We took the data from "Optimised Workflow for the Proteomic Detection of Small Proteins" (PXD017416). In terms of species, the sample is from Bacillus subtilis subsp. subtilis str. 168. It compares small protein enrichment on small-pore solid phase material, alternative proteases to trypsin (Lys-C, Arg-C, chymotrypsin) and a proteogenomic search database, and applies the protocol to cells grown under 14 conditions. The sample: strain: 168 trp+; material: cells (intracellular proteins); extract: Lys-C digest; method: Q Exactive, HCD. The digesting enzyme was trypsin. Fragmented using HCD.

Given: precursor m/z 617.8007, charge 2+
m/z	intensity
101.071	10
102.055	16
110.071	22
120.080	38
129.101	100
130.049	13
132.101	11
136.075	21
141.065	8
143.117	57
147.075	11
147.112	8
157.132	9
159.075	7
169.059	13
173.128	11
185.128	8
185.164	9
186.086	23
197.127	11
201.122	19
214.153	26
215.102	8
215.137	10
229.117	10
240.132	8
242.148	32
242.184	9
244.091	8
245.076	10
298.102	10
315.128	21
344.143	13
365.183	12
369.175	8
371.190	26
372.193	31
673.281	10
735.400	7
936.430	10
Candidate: ANEVVDEIKSM (0.40)
Observed mass: 1233.587 Da
Identified fragments:
101.071	10	?
102.055	16	Imm-E
110.071	22	?
120.080	38	?
129.101	100	?
130.049	13	?
132.101	11	?
136.075	21	?
141.065	8	?
143.117	57	?
147.075	11	?
147.112	8	?
157.132	9	?
159.075	7	?
169.059	13	b2-NH3
173.128	11	?
185.128	8	?
185.164	9	?
186.086	23	b2
197.127	11	?
201.122	19	?
214.153	26	?
215.102	8	?
215.137	10	?
229.117	10	?
240.132	8	?
242.148	32	?
242.184	9	?
244.091	8	?
245.076	10	?
298.102	10	b3-NH3
315.128	21	b3
344.143	13	?
365.183	12	y3
369.175	8	?
371.190	26	?
372.193	31	?
673.281	10	?
735.400	7	?
936.430	10	?